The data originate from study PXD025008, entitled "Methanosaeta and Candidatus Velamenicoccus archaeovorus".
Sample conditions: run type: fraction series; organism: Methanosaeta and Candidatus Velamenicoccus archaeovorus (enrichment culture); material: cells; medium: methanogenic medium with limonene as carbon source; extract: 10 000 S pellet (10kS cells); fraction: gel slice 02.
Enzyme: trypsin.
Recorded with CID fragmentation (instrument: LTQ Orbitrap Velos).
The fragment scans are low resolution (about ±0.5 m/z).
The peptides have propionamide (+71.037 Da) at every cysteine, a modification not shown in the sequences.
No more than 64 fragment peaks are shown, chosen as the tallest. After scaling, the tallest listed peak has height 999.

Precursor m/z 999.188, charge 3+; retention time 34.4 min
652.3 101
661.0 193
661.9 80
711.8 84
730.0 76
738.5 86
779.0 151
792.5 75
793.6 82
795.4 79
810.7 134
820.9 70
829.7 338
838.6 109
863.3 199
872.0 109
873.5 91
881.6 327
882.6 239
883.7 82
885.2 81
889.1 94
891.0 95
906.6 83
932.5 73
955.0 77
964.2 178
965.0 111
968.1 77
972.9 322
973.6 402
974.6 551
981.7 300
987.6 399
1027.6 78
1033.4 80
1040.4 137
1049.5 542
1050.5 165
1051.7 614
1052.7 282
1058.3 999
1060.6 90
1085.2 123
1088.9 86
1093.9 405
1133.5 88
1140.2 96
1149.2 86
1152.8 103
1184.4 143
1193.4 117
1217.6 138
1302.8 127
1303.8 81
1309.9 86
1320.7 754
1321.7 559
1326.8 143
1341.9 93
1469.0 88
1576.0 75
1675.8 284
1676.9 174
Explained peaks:
- 1051.7: y11
- 1152.8: y12
- 1320.7: y14
- 661.0: y14(2+)
- 1058.3: y22(2+)
- 1093.9: y23(2+)
- 1193.4: y25(2+)
- 881.6: b10
- 1049.5: b12
- 1217.6: b14
- 1675.8: b18
- 838.6: b18(2+)
- 972.9: b21(2+)
- 1033.4: y11-H2O
- 1302.8: y14-H2O
- 792.5: b9-H2O
- 779.0: b17-H2O(2+)
- 829.7: b18-H2O(2+)
- 964.2: b21-H2O(2+)
- 1050.5: b12 M+1
- 1052.7: y11 M+1
- 1303.8: y14-H2O M+1
- 1321.7: y14 M+1
- 1676.9: b18 M+1
Sequence: AATAPAQAQAPAPAQQTTPATPAPAVAAETPK [0.90]
PTMs: none; Formula: C130H211N37O44; Monoisotopic mass: 2994.5411 Da; Observed mass: 2994.542 Da; Order taken from the database: A1-Q7, A8-Q9, P11-A12, P13-A14, Q15-T18, P19-A20, P22-K32